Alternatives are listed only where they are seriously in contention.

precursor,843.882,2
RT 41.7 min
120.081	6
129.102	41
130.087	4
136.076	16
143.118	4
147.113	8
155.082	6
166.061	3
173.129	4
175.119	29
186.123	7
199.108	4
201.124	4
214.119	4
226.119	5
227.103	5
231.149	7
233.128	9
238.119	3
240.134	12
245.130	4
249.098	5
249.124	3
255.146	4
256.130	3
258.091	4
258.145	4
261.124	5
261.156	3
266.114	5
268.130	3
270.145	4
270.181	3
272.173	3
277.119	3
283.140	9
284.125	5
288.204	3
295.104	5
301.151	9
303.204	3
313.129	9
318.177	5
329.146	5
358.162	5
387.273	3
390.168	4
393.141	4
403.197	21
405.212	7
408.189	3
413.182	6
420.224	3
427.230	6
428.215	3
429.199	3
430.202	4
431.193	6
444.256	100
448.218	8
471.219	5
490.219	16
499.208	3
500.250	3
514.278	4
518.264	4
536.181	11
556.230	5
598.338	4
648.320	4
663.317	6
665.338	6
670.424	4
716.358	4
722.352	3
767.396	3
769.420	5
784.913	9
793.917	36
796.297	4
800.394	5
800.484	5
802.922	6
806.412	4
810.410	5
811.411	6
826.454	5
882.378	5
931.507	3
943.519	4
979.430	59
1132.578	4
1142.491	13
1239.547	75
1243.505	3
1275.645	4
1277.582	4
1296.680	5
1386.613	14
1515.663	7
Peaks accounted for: 175.119 y1+ +R, 444.256 y4+ +PAT, 722.352 y6+ +YD, 882.378 y7+ +C(+57.02), 979.430 y8+ +P, 490.219 y8++, 1142.491 y9+ +Y, 1239.547 y10+ +P, 1386.613 y11+ +F, 1515.663 y12+ +E, 301.151 b2+ +(+43.01)-KE, 448.218 b3+ +F, 403.197 b6++ +PYP, 1243.505 b9+ +C(+57.02)YD, 427.230 y4-NH3+, 283.140 b2-H2O+, 284.125 b2-NH3+, 431.193 b3-NH3+, 556.230 b8-NH3++, 420.224 a3+, 233.128 internal PY-CO, 245.130 internal FP, 249.124 internal EF-CO, 258.091 internal PC(+57.02), 261.124 internal PY, 270.145 internal PAT, 277.119 internal EF, 408.189 internal FPY, 536.181 internal PC(+57.02)YD, 796.297 internal PYPC(+57.02)YD, 120.081 Imm-F, 136.076 Imm-Y
Proposed sequence: (+43.01)-KEFPYPC(+57.02)YDPATR [0.99]
PTMs: carbamylation on the N-terminus and carbamidomethylation on C7
Calculated mass: 1685.7508 Da
Explained intensity: 55%
Backbone bonds with an ion: 9 of 12
Protein: Granzyme A (GZMA, P12544)
Protein positions: 99-111
Protein's organism: Homo sapiens

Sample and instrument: The sample was sourced from Homo sapiens. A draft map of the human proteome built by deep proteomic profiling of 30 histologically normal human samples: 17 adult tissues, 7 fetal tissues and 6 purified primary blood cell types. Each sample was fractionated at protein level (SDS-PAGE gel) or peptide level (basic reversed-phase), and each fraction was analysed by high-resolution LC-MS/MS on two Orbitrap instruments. Recorded for this sample: clinical group: histologically normal; time: adult; material: natural killer cells; extract: basic reversed-phase peptide fractionation; method: basic reversed-phase fractionation, LTQ Orbitrap Elite; fraction: 26. Enzyme used for proteolysis: trypsin. For these spectra the fragmentation method was HCD.